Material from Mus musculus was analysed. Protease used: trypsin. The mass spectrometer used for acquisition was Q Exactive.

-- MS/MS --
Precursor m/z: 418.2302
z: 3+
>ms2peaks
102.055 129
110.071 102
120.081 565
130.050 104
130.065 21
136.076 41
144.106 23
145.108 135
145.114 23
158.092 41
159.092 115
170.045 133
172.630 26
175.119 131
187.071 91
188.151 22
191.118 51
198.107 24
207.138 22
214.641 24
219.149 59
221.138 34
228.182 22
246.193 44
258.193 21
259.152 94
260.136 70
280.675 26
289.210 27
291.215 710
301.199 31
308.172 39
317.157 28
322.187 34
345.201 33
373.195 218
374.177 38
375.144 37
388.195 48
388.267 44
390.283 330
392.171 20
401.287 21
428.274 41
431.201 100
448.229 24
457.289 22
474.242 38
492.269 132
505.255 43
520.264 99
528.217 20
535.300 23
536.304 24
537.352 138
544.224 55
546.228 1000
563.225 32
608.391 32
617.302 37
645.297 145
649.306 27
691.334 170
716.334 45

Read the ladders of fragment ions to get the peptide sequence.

Given a precursor m/z of 418.2302 and a charge of 3+, the neutral mass equals 1251.669 Da.

y ladder as read from the C-terminus, with water plus a proton (19.018) as the base:
y1 291.215: +272.197 = K(+144.10)
y2 390.283: +99.068 = V
y3 537.352: +147.069 = F
y4 608.391: +71.039 = A
End of the y ladder to MH+: 644.29 = residues left unassigned

Here is the b series, read from the N-terminus and starting from a proton (1.007):
b1 260.136: +259.129 = D with the terminal +144.10
b2 317.157: +57.021 = G
b3 374.177: +57.020 = G
b4 431.201: +57.024 = G
b5 546.228: +115.027 = D
b6 645.297: +99.069 = V
b7 716.334: +71.037 = A
(MH+ - H2O) less the final b ion: 518.33 = residues left unassigned

The matched sequence, [+144.1021]-DGGGDVAFVK[+144.1021], has a theoretical mass of 1251.670 Da.

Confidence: secure, 99%
Peak assignments:
immonium F 120.081
whole tag 145.108
b1+ 260.136
y1+ 291.215
b2+ 317.157
b3+ 374.177
y2+ 390.283
b4+ 431.201
b5-H2O+ 528.217
y3+ 537.352
b5+ 546.228
y4+ 608.391
a6+ 617.302
b6+ 645.297
b7+ 716.334